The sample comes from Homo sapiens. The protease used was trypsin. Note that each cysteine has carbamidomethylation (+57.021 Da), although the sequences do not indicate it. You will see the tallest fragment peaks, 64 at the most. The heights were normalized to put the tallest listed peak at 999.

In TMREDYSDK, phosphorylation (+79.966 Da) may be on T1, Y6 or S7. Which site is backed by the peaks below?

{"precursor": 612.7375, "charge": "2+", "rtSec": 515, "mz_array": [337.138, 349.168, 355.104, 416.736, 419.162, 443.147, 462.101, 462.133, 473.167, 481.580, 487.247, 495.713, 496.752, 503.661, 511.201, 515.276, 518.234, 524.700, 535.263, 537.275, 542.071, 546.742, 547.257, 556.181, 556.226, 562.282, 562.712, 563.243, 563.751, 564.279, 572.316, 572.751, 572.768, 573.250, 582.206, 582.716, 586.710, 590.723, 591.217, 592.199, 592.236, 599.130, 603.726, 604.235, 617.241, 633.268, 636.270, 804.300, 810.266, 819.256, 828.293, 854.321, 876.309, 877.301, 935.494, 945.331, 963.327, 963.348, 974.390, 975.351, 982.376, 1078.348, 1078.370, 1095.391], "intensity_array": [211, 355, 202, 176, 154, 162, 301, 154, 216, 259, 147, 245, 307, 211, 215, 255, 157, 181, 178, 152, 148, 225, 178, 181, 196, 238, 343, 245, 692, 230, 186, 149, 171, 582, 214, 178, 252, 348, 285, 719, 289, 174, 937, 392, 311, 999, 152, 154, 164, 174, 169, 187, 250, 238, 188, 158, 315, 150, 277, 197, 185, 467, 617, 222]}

It sits on Y6: TMREDY(+79.97)SDK. Y6 fits y3 at 349.168 and b6 at 876.309; the alternative, S7, fails to. Y6, not T1, is consistent with b4 at 518.234, y4 at 592.199 and b5 at 633.268.

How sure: confident, 98%
Marked peaks:
349.168,y3 +SDK
592.199,y4 +Y(+79.97)
518.234,b4
633.268,b5 +D
876.309,b6 +Y(+79.97)
963.327,b7 +S
1078.348,b8 +D
819.256,y6-NH3
975.351,y7-NH3
945.331,b7-H2O
473.167,b7-H2O^2+
563.751,precursor-H3PO4^2+
603.726,precursor-H2O^2+